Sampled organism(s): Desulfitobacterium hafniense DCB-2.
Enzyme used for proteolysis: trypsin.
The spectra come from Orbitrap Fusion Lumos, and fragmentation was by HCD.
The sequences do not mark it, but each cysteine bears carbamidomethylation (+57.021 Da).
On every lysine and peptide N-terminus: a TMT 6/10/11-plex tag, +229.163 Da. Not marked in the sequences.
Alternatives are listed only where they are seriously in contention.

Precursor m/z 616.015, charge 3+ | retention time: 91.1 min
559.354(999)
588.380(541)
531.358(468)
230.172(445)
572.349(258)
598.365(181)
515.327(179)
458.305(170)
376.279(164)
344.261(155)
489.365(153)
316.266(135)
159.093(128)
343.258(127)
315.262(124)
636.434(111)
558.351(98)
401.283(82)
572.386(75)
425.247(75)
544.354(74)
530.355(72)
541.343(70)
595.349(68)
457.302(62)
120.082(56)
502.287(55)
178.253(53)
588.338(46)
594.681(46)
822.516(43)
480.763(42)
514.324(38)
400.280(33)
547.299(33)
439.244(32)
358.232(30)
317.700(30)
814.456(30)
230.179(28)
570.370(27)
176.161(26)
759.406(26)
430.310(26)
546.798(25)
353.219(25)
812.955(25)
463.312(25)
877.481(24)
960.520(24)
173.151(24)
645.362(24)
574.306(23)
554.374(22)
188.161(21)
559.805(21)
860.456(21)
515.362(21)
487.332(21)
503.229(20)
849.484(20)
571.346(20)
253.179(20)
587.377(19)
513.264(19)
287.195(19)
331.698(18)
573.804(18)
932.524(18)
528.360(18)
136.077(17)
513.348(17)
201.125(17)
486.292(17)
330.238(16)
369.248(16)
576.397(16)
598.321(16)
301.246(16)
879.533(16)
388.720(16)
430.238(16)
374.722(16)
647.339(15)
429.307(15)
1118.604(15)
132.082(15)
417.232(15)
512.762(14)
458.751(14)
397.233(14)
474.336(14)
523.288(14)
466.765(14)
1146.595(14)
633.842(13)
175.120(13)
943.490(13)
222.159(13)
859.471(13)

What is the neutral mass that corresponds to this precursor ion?
1845.023 Da, the result of (m/z minus 1.00728) times 3.

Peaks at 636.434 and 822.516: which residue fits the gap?
That is a gap of 186.082, so it matches tryptophan (W) (residue mass 186.079).

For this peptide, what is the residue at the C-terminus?
Lysine (K).

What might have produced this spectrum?
1. RFENTM[Oxidation]WFLK (confidence 99%)

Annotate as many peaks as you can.
376.279: y1+
489.365: y2+
636.434: y3+
822.516: y4+
331.698: b3++
388.720: b4++
877.481: b5+
439.244: b5++
512.762: b6++
645.362: b3-NH3+
759.406: b4-NH3+
859.471: b5-H2O+
860.456: b5-NH3+
430.238: b5-H2O++
960.520: b6-CH4SO+
1146.595: b7-CH4SO+
849.484: a5+
594.681: parent-CH4SO+++
120.082: imm. F
159.093: imm. W
230.172: whole tag

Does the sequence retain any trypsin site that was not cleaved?
Cleavage was missed after R1, for a total of 1.

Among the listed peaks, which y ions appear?
y1, y2, y3 and y4.

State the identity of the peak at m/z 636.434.
The ion y3+ gives the peak at m/z 636.434; it corresponds to the last 3 residues (FLK), charge 1+.

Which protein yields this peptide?
Cytochrome bd ubiquinol oxidase subunit I (Dhaf_1310, B8G248), residues 355 to 364.